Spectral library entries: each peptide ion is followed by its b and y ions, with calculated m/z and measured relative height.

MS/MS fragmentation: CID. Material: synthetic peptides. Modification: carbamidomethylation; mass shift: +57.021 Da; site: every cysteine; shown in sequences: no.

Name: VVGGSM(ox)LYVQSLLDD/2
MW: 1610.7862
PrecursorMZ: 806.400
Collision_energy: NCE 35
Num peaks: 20
249.072 62 y2
313.187 10 b4
362.156 237 y3
475.240 62 y4
547.254 62 b6
562.272 350 y5
660.339 299 b7
690.330 803 y6
789.399 834 y7
823.402 711 b8
922.470 999 b9
952.462 319 y8
1050.529 649 b10
1065.546 134 y9
1137.561 175 b11
1212.582 21 y10
1250.645 566 b12
1299.614 21 y11
1363.729 185 b13
1413.657 10 y13

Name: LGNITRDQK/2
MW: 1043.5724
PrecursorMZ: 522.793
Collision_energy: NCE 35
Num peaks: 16
275.171 290 y2
285.156 130 b3
324.177 230 y5^2+
380.719 20 y6^2+
390.198 30 y3
398.240 30 b4
437.741 150 y7^2+
449.741 20 b8^2+
466.251 150 y8^2+
546.299 40 y4
647.347 200 y5
655.389 30 b6
760.431 30 y6
770.416 999 b7
898.474 90 b8
931.496 10 y8

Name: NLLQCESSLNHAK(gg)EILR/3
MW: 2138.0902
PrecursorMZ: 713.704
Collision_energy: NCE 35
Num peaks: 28
228.134 60 b2
341.218 150 b3
401.287 20 y3
469.277 20 b4
490.785 30 y7^2+
530.330 20 y4
547.807 40 y8^2+
604.349 30 y9^2+
629.308 30 b5
647.865 90 y10^2+
648.804 30 b11^2+
684.322 10 b12^2+
691.381 110 y11^2+
755.902 170 y12^2+
758.350 10 b6
772.468 20 y5
805.391 10 b13^2+
835.918 430 y13^2+
843.505 20 y6
845.382 10 b7
869.912 10 b14^2+
899.947 999 y14^2+
926.455 10 b15^2+
932.414 40 b8
956.489 679 y15^2+
980.564 20 y7
982.997 10 b16^2+
1013.031 10 y16^2+

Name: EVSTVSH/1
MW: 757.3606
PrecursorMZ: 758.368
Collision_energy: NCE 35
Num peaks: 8
229.118 110 b2
243.109 899 y2
316.150 60 b3
443.225 360 y4
516.266 330 b5
530.257 999 y5
603.298 879 b6
629.325 10 y6

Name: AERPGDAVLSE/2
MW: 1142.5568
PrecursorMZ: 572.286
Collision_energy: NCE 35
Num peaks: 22
201.087 60 b2
235.092 430 y2
348.177 200 y3
349.167 30 b7^2+
357.188 160 b3
398.701 40 b8^2+
447.245 40 y4
454.241 10 b4
455.243 280 b9^2+
472.246 20 y9^2+
498.759 709 b10^2+
511.262 20 b5
518.282 230 y5
536.767 30 y10^2+
626.289 70 b6
690.330 20 y7
697.326 90 b7
787.383 190 y8
796.395 679 b8
909.479 999 b9
943.484 40 y9
996.511 220 b10

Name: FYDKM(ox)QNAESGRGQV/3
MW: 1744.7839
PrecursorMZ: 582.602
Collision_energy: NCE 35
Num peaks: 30
302.164 50 y6^2+
303.166 10 y3
311.139 110 b2
366.685 20 y7^2+
402.204 20 y8^2+
415.181 10 b6^2+
426.166 50 b3
459.267 50 y4
472.203 150 b7^2+
507.721 360 b8^2+
516.289 240 y5
523.255 70 y10^2+
554.261 110 b4
572.242 290 b9^2+
596.772 10 y11^2+
603.321 579 y6
615.758 140 b10^2+
660.820 80 y12^2+
701.296 60 b5
718.333 999 y13^2+
722.320 70 b12^2+
732.363 539 y7
750.830 50 b13^2+
799.865 130 y14^2+
803.401 100 y8
814.860 310 b14^2+
829.355 40 b6
917.444 20 y9
943.398 20 b7
1014.435 30 b8

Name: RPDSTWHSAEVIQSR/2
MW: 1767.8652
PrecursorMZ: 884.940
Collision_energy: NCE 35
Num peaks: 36
254.161 80 b2
262.151 20 y2
369.188 320 b3
456.220 20 b4
484.223 40 b8^2+
503.294 40 y4
513.770 30 y9^2+
519.741 30 b9^2+
557.268 10 b5
584.263 190 b10^2+
602.362 240 y5
606.810 30 y10^2+
633.797 150 b11^2+
657.333 10 y11^2+
690.339 30 b12^2+
700.849 20 y12^2+
731.405 30 y6
743.347 50 b6
754.368 60 b13^2+
797.884 70 b14^2+
802.442 90 y7
806.889 50 y14^2+
889.474 50 y8
967.438 40 b8
1026.533 130 y9
1038.475 50 b9
1167.518 210 b10
1212.612 110 y10
1266.586 80 b11
1313.660 80 y11
1379.670 130 b12
1400.692 999 y12
1507.729 20 b13
1515.719 380 y13
1594.761 30 b14
1612.771 90 y14

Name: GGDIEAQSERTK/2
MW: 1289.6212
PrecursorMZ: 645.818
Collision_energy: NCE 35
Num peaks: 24
230.077 110 b3
248.160 50 y2
343.161 70 b4
404.262 250 y3
410.220 100 y7^2+
472.204 120 b5
474.741 160 y8^2+
522.241 70 b10^2+
531.283 979 y9^2+
533.304 150 y4
543.241 120 b6
572.765 30 b11^2+
588.796 170 y10^2+
617.307 40 y11^2+
620.336 669 y5
671.299 60 b7
748.395 480 y6
758.332 30 b8
819.432 999 y7
887.374 40 b9
948.474 619 y8
1043.475 150 b10
1061.559 30 y9
1144.523 110 b11

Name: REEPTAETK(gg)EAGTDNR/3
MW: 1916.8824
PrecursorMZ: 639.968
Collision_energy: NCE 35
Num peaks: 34
253.122 10 y4^2+
281.633 10 y5^2+
286.151 50 b2
289.162 629 y2
404.189 100 y3
407.190 20 b7^2+
415.194 310 b3
457.714 30 b8^2+
502.741 200 y8^2+
505.237 170 y4
512.246 30 b4
553.265 330 y9^2+
562.258 989 y5
578.783 120 b9^2+
613.294 250 b5
617.787 50 y10^2+
633.295 629 y6
653.305 20 y11^2+
678.823 250 b11^2+
684.331 509 b6
703.829 10 y12^2+
707.334 80 b12^2+
752.355 90 y13^2+
757.858 90 b13^2+
762.338 749 y7
813.374 999 b7
815.371 839 b14^2+
816.877 40 y14^2+
872.393 60 b15^2+
881.398 10 y15^2+
914.421 420 b8
1004.476 70 y8
1105.523 30 y9
1156.559 30 b9

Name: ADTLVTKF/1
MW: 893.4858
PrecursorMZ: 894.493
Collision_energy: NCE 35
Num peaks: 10
288.119 90 b3
294.181 70 y2
395.229 320 y3
401.203 190 b4
494.297 140 y4
500.271 490 b5
601.319 470 b6
607.381 30 y5
708.429 999 y6
729.414 230 b7

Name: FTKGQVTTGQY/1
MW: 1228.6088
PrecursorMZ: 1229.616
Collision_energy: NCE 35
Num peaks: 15
377.218 10 b3
434.240 10 b4
468.209 20 y4
562.298 90 b5
569.257 30 y5
661.367 410 b6
668.325 40 y6
762.414 210 b7
796.384 30 y7
853.405 100 y8
863.462 350 b8
920.484 210 b9
981.500 390 y9
1048.542 999 b10
1082.548 60 y10

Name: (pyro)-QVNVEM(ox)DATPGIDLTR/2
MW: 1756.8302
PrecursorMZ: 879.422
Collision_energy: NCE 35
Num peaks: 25
325.151 20 b3
389.251 30 y3
424.219 50 b4
472.264 20 y9^2+
504.278 140 y4
553.262 30 b5
617.362 10 y5
674.383 90 y6
700.297 60 b6
717.351 20 y13^2+
771.436 999 y7
774.372 50 y14^2+
815.324 260 b7
872.484 70 y8
886.361 70 b8
943.521 30 y9
987.409 649 b9
1058.548 30 y10
1084.462 20 b10
1205.583 20 y11
1254.567 110 b12
1334.626 30 y12
1369.594 10 b13
1482.678 10 b14
1583.726 20 b15